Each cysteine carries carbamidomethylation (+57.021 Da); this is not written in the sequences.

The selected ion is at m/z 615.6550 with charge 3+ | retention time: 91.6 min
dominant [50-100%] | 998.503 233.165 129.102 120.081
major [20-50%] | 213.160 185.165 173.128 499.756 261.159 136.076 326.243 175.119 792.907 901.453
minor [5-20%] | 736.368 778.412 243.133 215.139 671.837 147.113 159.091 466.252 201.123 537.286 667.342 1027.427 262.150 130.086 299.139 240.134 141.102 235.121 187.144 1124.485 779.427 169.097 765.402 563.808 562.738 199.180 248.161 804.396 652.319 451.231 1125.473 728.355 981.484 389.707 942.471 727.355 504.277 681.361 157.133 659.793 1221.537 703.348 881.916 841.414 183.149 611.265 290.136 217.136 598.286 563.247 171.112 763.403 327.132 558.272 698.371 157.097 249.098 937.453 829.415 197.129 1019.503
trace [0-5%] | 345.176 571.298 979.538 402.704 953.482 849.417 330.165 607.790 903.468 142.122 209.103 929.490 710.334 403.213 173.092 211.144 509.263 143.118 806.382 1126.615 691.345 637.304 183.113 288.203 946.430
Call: FIIQ[Deamidated]SEKPPHYLESR (99%)
Elemental formula: C85H129N21O25 | Theoretical neutral mass: 1843.9468 Da | Explained intensity: 45% | Protein: Insulin-degrading enzyme (IDE, P14735) | Position in protein: 848-862 | Taxon: Homo sapiens | Measured neutral mass: 1843.943 Da | Order not fixed by the main ion series: F1-I2, S5-E6, L12-E13
Fragment matches: 120.081 (F immonium); 136.076 (Y immonium); 175.119 (y1); 215.139 (int(IQ[Deamidated]-CO)); 233.165 (a2); 235.121 (int(PH)); 243.133 (int(IQ[Deamidated])); 261.159 (b2); 262.150 (y2); 330.165 (int(IQ[Deamidated]S)); 345.176 (int(SEK)); 402.704 (y6^2+); 451.231 (y7^2+); 499.756 (y8^2+); 504.277 (y4); 563.808 (y9^2+); 667.342 (y5); 671.837 (y11^2+); 727.355 (y12-H2O^2+); 736.368 (y12^2+); 792.907 (y13^2+); 804.396 (y6); 901.453 (y7); 981.484 (y8-NH3); 998.503 (y8); 1126.615 (y9)

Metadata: Taxon: Homo sapiens. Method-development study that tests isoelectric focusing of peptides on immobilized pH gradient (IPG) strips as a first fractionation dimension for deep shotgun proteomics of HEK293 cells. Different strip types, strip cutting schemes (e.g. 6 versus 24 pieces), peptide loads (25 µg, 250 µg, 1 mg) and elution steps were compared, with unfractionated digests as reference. Recorded for this sample: run type: fraction series; strain: HEK293; material: cells; dose: 250 µg peptide; fraction: 06. Proteolysis was carried out with trypsin. Frag. method: HCD.